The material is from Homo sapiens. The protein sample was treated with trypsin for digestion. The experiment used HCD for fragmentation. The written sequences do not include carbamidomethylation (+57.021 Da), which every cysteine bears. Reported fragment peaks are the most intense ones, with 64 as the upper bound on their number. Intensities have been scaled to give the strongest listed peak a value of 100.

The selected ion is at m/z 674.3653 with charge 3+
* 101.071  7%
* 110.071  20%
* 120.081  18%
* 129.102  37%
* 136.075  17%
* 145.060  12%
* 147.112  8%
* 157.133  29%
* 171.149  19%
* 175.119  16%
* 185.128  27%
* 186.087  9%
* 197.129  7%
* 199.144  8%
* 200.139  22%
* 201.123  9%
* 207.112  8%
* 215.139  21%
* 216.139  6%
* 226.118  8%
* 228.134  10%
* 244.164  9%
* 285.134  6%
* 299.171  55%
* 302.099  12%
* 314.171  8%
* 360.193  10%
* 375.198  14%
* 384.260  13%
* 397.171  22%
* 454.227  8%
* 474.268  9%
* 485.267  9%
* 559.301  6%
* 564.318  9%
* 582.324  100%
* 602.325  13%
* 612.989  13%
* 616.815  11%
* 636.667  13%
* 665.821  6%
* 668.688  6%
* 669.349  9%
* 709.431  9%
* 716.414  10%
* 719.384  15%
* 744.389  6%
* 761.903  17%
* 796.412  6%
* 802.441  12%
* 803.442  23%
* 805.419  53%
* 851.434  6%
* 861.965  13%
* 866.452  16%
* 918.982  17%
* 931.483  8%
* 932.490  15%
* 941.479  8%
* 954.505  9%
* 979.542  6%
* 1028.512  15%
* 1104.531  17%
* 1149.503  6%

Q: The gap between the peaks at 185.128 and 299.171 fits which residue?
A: They sit 114.043 apart, and that matches asparagine (N) (residue mass 114.043).

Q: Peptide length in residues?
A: Peptide length = 19 residues.

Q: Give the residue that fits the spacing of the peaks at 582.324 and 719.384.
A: Between the peaks lies a gap of 137.060, matching histidine (H), for which the residue mass is 137.059.

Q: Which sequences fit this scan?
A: LANISGKDDKIFHPPSGPK 99%

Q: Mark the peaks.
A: {"y(1)": 147.112, "y(2)": 244.164, "y(5)": 485.267, "y(6)": 582.324, "y(7)": 719.384, "y(7)++": 360.193, "y(8)": 866.452, "y(9)": 979.542, "y(12)++": 669.349, "y(14)++": 761.903, "y(15)++": 805.419, "y(16)++": 861.965, "y(17)++": 918.982, "y(17)+++": 612.989, "y(18)++": 954.505, "y(18)+++": 636.667, "b(2)": 185.128, "b(3)": 299.171, "y(1)-H2O": 129.102, "y(6)-H2O": 564.318, "y(15)-H2O++": 796.412, "a(2)": 157.133, "p-NH3+++": 668.688, "internal SG": 145.060, "internal AN": 186.087, "internal NI-CO": 200.139, "internal IS": 201.123, "internal NI": 228.134, "internal FH": 285.134, "H immonium": 110.071, "F immonium": 120.081}